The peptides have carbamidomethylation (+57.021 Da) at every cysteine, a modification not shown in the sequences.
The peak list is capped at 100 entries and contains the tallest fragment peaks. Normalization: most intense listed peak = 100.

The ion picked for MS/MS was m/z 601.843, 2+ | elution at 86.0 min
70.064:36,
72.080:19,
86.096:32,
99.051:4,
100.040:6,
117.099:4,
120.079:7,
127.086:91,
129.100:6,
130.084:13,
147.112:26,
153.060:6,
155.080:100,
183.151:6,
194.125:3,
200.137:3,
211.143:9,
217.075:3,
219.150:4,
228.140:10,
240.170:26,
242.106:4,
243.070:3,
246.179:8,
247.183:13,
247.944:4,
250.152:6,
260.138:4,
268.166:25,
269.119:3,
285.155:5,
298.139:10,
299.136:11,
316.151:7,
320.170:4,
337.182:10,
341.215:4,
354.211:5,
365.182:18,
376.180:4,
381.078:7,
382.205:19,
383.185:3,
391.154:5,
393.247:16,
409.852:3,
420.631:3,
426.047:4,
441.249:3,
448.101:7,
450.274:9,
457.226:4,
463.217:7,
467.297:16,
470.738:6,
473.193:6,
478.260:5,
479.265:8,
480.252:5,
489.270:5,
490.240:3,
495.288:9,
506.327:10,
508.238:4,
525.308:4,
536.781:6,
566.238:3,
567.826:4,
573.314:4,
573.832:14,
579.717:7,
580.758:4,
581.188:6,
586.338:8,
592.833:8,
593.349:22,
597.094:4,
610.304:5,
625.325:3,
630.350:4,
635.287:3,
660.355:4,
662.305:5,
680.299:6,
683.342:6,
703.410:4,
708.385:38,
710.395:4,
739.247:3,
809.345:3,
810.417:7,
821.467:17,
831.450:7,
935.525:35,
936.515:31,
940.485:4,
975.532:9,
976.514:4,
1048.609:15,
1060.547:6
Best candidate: GPLNIDSIFVK
Confidence: near certain, 99%
Modified residues: none; Molecular formula: C56H91N13O16; Share of listed intensity explained: 62%; Source protein: Large ribosomal subunit protein uL1 (rpl1P, I3R885); Position in protein: 191-201; Order taken from the database: G1-P2
Marked peaks:
- b2, 155.080
- a2, 127.086
- y6, 708.385
- immonium P, 70.064
- y8, 935.525
- immonium L/I, 86.096
- y1, 147.112
- a3, 240.170
- b3, 268.166
- immonium V, 72.080
- b4, 382.205
- b4-17, 365.182
- y7, 821.467
- y3, 393.247
- a5, 467.297
- y9, 1048.609
- y1-17, 130.084
- y4, 506.327
- b5, 495.288
- internal-PL, 211.143
- y2, 246.179
- prec-18^2, 592.833
- immonium F, 120.079
- b8, 810.417
- internal-DSIF, 463.217
- y1-18, 129.100
- b3-18, 250.152
- b6, 610.304
- a4, 354.211
- b5-17, 478.260
- b9-17, 940.485
- internal-LNI, 341.215

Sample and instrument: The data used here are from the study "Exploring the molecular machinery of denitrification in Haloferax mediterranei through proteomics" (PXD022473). Sample from Haloferax mediterranei ATCC 33500. Experimental condition: strain: R-4 (ATCC 33500); material: membrane fraction (detergent micelles); genotype: wild type; treatment: anaerobic with 50 mM nitrate (denitrifying); time: 6 days anaerobic incubation; medium: 20% salt water with 0.5% yeast extract; extract: Triton X-100 solubilised membrane proteins; method: reversed-phase peptide LC, positive ESI QTOF, Auto MS/MS. The proteins were cleaved with trypsin. The experiment used CID for fragmentation.